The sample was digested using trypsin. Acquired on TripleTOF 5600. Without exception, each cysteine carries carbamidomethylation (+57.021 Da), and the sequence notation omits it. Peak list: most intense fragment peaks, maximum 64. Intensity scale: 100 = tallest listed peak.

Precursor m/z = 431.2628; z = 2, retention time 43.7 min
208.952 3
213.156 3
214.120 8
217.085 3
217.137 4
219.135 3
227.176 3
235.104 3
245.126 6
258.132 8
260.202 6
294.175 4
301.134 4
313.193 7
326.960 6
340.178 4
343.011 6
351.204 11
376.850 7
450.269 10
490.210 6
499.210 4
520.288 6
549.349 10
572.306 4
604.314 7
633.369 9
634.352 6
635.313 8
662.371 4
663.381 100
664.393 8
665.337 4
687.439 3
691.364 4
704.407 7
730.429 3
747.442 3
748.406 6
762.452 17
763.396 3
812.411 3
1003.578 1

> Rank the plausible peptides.
* VVNVVGFK, probability 99%

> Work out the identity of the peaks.
y3 351.204, y4 450.269, y5 549.349, y6 663.381, y7 762.452, b3 313.193, int. VN 214.120

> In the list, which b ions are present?
b3.

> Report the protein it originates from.
Matrin 3-like 1.1 (LOC110489211, A0A8C7TC01), residues 812 to 819 (shared; other genes: 3).